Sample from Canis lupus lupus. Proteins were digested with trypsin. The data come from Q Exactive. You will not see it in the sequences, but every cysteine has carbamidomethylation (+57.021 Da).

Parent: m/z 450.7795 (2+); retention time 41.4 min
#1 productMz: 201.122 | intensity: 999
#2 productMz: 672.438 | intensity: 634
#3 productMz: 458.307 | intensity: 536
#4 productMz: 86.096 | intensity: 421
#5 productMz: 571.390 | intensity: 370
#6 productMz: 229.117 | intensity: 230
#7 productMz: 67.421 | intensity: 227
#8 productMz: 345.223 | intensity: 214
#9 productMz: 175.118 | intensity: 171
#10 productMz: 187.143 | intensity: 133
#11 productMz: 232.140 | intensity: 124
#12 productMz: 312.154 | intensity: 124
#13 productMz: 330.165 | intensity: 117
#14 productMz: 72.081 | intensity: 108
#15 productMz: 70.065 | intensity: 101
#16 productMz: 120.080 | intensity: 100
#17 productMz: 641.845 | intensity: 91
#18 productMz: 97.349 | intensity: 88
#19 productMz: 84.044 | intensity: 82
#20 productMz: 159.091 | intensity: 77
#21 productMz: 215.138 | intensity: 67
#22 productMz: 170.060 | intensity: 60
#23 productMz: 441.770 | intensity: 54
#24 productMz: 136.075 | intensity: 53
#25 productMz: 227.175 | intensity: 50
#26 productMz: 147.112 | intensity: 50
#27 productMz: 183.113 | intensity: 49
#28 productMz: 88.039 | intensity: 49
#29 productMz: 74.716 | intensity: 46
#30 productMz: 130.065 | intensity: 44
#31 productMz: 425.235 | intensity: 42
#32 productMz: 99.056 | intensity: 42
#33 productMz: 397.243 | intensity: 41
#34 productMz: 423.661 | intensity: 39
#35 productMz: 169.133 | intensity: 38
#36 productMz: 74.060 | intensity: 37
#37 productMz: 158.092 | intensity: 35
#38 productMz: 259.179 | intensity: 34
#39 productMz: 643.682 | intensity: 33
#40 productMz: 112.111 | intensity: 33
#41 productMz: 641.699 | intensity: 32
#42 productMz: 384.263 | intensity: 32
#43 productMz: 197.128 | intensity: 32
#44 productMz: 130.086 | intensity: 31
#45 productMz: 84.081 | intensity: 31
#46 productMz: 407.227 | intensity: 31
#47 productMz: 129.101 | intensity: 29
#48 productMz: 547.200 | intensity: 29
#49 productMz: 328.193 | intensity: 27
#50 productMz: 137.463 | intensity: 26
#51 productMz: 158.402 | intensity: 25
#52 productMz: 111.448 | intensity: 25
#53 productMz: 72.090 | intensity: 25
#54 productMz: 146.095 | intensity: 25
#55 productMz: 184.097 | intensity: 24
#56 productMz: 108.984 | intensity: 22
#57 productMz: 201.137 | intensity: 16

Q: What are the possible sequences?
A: DLTLLLGR, near certain, 99%

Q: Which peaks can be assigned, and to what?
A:
- 175.12: y1+
- 232.14: y2+
- 345.22: y3+
- 458.31: y4+
- 571.39: y5+
- 672.44: y6+
- 229.12: b2+
- 330.17: b3+
- 158.09: y1-NH3+
- 384.26: y7-H2O++
- 312.15: b3-H2O+
- 425.24: b4-H2O+
- 88.04: a1+
- 201.12: a2+
- 441.77: parent-H2O++
- 187.14: int LT-CO
- 197.13: int LT-H2O
- 215.14: int LT
- 227.18: int LL
- 74.06: imm(T)
- 86.10: imm(L/I)

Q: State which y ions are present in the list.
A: y1, y2, y3, y4, y5 and y6.